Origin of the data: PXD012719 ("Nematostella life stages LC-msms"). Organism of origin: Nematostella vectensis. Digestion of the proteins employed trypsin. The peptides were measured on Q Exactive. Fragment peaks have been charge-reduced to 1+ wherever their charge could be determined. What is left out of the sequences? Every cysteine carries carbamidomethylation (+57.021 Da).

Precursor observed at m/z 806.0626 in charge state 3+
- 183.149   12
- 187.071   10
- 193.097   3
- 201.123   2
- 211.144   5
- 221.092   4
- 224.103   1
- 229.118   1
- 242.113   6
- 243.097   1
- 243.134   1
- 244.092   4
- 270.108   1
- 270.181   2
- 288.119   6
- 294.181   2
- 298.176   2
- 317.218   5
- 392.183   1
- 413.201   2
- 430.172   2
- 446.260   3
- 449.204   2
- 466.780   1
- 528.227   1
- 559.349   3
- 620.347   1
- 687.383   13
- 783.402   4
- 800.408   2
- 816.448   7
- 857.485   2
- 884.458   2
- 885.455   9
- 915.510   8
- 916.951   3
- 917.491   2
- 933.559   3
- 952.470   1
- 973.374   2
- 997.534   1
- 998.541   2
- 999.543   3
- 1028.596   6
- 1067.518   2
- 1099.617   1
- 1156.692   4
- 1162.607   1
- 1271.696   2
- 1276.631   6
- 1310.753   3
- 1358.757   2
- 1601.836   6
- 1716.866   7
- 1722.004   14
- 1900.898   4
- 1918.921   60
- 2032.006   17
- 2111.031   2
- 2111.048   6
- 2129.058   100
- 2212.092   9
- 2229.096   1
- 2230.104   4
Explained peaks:
317.218  y3 +GLK
446.260  y4 +E
559.349  y5 +L
816.448  y7 +QE
915.510  y8 +V
1028.596  y9 +L
1156.692  y10 +K
1358.757  y12 +SD
1601.836  y14 +NE
1716.866  y15 +D
1918.921  y17 +SD
2032.006  y18 +I
2129.058  y19 +P
2230.104  y20 +T
187.071  b2 +DA
288.119  b3 +T
1900.898  y17-H2O
2111.048  y19-H2O
2212.092  y20-H2O
270.108  b3-H2O
183.149  int. PI-CO
201.123  int. IS
211.144  int. PI
243.134  int. EL
244.092  int. NE
298.176  int. PIS
413.201  int. PISD
528.227  int. PISDD
Peptide: DATPISDDNESDKLVQELEGLK
Assignment confidence: confident, 99%
Elemental formula: C101H166N26O42; Explained intensity: 73%; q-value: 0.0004; From protein: RanBD1 domain-containing protein (NEMVEDRAFT_v1g185023, A7S303); Protein's organism: Nematostella vectensis; Precursor neutral mass: 2415.166 Da; Residues the ladder does not order: D1-A2, S6-D7, N9-E10, S11-D12, Q16-E17, G20-K22